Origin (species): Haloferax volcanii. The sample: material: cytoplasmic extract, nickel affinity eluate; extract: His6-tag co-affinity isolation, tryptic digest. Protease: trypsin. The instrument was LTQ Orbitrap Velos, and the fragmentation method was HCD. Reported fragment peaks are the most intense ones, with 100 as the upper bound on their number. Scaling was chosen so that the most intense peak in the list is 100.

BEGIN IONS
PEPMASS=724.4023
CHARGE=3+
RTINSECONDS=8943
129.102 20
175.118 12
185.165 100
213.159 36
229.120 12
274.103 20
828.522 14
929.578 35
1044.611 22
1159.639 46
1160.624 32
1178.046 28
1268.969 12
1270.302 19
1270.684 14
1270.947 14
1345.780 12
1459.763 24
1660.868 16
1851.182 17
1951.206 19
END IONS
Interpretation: LVIDGTLDGKDDTSNILILR
Posterior probability: 90%
PTMs: none; Molecular formula: C94H163N25O33; Explained intensity: 62%; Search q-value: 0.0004
Fragment assignments:
175.12  y1
185.17  a2
213.16  b2
274.10  internal-DGT
828.52  y7
929.58  y8
1044.61  y9
1159.64  y10
1270.68  y11-NH3
1459.76  y13